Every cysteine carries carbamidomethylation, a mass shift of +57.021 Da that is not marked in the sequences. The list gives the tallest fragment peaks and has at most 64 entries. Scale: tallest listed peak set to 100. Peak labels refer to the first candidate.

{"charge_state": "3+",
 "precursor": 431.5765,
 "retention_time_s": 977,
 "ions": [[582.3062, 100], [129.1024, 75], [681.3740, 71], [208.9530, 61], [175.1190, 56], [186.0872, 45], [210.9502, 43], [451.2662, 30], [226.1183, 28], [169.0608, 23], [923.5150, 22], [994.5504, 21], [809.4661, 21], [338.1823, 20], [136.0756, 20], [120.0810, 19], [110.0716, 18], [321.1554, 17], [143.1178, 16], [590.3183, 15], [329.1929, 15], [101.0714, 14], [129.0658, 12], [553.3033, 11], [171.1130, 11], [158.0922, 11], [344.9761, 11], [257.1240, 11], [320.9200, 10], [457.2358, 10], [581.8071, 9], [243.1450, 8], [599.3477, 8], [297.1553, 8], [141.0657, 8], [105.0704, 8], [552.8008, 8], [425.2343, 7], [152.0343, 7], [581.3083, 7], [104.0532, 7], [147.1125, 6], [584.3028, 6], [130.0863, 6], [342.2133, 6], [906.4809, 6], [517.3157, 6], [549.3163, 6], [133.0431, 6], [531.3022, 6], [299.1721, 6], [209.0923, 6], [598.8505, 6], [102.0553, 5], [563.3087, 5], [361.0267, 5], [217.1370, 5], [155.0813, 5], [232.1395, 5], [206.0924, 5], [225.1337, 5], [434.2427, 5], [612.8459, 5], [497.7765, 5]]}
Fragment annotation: immonium Q (101.07), immonium M (104.05), immonium Y (136.08), a2 (143.12), y1-NH3 (158.09), b2 (171.11), y1 (175.12), int(GQ) (186.09), int(NK) (243.15), int(GQA) (257.12), b3 (299.17), y2-NH3 (321.16), y2 (338.18), int(NKV) (342.21), y3-NH3 (434.24), y3 (451.27), y8²⁺ (497.78), y10-NH3²⁺ (581.81), y4 (582.31), y10²⁺ (590.32), y5 (681.37), y6 (809.47), y7-NH3 (906.48), y7 (923.52), y8 (994.55)
Call: IGQANKVMIYR
ID confidence: high
PTMs: none; Elemental formula: C57H97N17O15S; Mass error: +0.5 ppm; Protein: Chromodomain-helicase-DNA-binding protein 3 (CHD3, Q12873); Taxon: Homo sapiens; Neutral mass: 1291.708 Da; Stretches of unproven order: none

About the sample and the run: The sample was sourced from Homo sapiens. Sample details: material: peripheral blood mononuclear cells; treatment: untreated control; extract: nuclear proteins; method: Q Exactive LC-MS/MS. Enzyme used for proteolysis: trypsin. Note that fragmentation was by HCD.